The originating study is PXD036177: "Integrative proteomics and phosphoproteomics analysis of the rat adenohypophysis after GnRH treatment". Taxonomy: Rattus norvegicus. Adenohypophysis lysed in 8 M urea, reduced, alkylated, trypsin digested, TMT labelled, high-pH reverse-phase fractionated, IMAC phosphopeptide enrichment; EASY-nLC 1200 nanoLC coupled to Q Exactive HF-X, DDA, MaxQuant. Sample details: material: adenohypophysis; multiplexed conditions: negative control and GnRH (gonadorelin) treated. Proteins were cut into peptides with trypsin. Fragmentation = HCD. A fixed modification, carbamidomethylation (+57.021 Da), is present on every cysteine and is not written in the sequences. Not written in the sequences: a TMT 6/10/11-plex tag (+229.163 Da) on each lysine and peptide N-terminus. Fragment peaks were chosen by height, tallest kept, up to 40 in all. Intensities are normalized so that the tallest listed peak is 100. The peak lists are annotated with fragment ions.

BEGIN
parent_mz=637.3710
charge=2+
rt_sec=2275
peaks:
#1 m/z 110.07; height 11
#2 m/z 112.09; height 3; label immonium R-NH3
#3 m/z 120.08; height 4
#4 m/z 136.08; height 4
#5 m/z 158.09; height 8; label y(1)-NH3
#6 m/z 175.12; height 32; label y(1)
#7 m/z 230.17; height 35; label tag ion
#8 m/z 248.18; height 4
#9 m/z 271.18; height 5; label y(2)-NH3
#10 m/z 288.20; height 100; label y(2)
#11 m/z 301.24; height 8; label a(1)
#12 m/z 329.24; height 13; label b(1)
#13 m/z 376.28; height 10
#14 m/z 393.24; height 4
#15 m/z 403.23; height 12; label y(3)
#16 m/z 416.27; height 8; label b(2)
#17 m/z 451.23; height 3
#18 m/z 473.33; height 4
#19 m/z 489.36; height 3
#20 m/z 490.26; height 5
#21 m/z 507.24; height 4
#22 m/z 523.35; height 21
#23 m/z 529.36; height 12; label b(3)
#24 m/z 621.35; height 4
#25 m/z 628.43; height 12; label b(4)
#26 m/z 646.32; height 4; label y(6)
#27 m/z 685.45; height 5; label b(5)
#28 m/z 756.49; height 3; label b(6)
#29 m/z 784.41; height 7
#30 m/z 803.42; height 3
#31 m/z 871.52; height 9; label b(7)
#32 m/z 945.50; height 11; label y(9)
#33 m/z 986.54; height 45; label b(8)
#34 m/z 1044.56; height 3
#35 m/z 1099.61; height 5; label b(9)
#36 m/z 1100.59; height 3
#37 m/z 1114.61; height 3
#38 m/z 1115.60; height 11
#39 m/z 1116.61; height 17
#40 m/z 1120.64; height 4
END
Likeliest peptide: VSLVGADDLR
Estimated confidence: 0.99
Modifications: only the fixed ones
Precursor mass error: +2.7 ppm
Matched intensity: 71%
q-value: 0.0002
Protein: Scribble planar cell polarity protein (Scrib, A0ABK0LKA1)
Position in protein: 1386-1395
Protein's organism: Rattus norvegicus
Measured neutral mass: 1272.727 Da